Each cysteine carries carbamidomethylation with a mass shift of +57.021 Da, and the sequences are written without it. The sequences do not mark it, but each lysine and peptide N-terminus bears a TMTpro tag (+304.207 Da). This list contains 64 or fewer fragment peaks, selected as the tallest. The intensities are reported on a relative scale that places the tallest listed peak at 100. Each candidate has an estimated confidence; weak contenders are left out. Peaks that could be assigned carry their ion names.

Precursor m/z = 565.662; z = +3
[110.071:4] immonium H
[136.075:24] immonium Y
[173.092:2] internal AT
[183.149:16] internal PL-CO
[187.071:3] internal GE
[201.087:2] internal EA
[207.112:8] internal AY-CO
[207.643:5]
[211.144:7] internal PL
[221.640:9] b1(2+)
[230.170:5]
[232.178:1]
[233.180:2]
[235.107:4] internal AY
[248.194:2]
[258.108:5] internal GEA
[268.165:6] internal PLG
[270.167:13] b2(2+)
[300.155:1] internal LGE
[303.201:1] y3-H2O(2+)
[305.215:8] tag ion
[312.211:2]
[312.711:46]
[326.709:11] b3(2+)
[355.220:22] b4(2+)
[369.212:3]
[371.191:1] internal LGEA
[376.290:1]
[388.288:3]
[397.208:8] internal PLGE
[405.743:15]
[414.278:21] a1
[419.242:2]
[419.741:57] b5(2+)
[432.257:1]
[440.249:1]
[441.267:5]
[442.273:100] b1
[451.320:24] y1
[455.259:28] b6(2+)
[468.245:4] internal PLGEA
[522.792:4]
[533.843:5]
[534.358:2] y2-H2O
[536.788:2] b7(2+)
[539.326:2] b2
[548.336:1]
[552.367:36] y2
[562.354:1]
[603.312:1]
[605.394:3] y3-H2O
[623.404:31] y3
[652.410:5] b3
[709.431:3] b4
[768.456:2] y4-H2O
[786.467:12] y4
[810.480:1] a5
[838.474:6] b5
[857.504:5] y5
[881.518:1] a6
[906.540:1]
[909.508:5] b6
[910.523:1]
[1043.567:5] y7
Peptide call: HPLGEAYATK (prob. 99%)
PTMs: only the fixed ones
Chemical formula: C65[13C]14H125N15[15N]4O21
Matched intensity: 82%
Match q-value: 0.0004
From protein: Haloacid dehalogenase-like hydrolase domain-containing protein 3 (HDHD3, Q9BSH5)
Protein positions: 23-32
Species: Homo sapiens
Measured neutral mass: 1693.964 Da

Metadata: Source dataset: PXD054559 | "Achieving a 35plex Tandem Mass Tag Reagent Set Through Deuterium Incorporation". The sample was sourced from Homo sapiens. Protein cleavage by trypsin. Ions fragmented via HCD.